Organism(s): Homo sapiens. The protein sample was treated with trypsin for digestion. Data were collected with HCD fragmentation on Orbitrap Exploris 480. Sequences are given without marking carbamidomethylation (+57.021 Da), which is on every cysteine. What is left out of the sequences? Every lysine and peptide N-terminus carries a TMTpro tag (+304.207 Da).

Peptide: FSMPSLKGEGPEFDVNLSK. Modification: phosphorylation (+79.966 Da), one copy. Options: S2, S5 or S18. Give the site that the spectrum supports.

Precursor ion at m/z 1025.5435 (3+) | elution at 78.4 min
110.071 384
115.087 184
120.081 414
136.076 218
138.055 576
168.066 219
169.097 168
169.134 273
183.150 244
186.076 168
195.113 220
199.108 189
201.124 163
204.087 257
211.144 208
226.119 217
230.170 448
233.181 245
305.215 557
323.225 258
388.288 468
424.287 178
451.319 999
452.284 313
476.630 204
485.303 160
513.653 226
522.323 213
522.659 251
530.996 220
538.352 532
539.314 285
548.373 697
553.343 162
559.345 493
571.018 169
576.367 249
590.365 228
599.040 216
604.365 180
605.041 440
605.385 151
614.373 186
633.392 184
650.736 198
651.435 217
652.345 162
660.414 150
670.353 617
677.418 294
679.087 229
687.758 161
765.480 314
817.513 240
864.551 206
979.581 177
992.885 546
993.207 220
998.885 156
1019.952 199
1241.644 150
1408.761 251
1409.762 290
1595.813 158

S5 is the modified position, so the peptide reads FSMPS(ph)LKGEGPEFDVNLSK. Ion evidence (b2+ at 539.314 and b3+ at 670.353) fits S5, not S2. S5 accounts for y2+ at 538.352, y4+ at 765.480 and y10+ at 1409.762, which S18 cannot do.

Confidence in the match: 0.99
Ion assignments: 120.081 [immonium F], 305.215 [whole tag], 424.287 [a1+], 451.319 [y1+], 452.284 [b1+], 538.352 [y2+], 539.314 [b2+], 651.435 [y3+], 652.345 [b3-H2O+], 670.353 [b3+], 765.480 [y4+], 864.551 [y5+], 979.581 [y6+], 992.885 [precursor-H3PO4+++], 1409.762 [y10+], 1595.813 [y12+]